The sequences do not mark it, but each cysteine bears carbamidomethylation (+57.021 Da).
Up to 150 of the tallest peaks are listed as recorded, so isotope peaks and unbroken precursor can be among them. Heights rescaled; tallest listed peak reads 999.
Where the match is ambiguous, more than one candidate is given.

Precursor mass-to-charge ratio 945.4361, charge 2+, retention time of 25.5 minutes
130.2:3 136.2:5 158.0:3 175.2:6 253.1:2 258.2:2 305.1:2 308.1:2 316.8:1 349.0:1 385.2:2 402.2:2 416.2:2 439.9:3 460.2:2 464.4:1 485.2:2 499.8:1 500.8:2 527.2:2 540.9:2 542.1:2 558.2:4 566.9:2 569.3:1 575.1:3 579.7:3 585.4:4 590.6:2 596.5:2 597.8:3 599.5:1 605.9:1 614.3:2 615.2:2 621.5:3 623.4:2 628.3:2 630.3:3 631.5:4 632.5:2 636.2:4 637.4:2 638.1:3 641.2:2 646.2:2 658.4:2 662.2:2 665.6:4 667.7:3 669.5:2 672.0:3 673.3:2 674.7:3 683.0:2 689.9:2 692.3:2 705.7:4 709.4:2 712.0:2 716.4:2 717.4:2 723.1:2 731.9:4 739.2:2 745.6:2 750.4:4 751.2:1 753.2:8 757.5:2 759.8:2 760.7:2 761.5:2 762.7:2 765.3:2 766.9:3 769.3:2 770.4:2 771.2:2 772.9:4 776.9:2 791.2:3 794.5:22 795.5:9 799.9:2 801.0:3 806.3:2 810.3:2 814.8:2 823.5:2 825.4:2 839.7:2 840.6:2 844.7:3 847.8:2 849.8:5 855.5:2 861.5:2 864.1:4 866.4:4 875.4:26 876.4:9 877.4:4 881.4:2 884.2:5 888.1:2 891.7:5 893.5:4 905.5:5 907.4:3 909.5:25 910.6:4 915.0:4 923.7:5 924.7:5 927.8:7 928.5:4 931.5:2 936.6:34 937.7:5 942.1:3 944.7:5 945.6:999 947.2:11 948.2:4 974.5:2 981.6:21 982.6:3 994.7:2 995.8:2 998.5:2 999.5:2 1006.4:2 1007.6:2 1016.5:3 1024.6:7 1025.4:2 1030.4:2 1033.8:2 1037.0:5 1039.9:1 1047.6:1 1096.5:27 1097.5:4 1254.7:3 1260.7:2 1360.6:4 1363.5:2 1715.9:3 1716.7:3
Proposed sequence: YQTSRTEDDYTQAGVR (99%)
Mods: none
Bonds covered: 8 of 15
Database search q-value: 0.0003
Protein: Catalase (katA, A0A1S1NVM4)
Position in protein: 424-439
Protein's organism: Methylorubrum extorquens
Order taken from the database: Q2-R5, T6-E7, Q12-V15
Peaks accounted for: 175.2 y1, 630.3 b10++, 631.5 y6, 632.5 y6 iso1, 709.4 a6, 794.5 y7, 795.5 y7 iso1, 864.1 y15++, 866.4 b7, 909.5 y8, 910.6 y8 iso1, 936.6 precursor-H2O++, 981.6 b8, 982.6 b8 iso1, 1007.6 y9-NH3, 1024.6 y9, 1025.4 y9 iso1, 1096.5 b9, 1097.5 b9 iso1, 1254.7 y11, 1360.6 b11, 1715.9 b15

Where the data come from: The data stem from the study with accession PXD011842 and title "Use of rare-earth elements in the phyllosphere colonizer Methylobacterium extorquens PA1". Taxonomy: Methylorubrum extorquens PA1. The study examines how rare-earth elements such as La3+ regulate methanol dehydrogenases and other proteins in the phyllosphere bacterium Methylobacterium extorquens PA1. Proteomes of bacteria recovered from Arabidopsis thaliana leaves (in planta) were compared with those of bacteria grown on plates, and La3+-regulated proteins were identified in defined media. Experimental condition: strain: PA1; material: bacterial cells. Proteolytic enzyme: trypsin. Tandem mass spectra were obtained on Orbitrap Fusion by means of HCD fragmentation. MS2 resolution: low (0.5 m/z tolerance).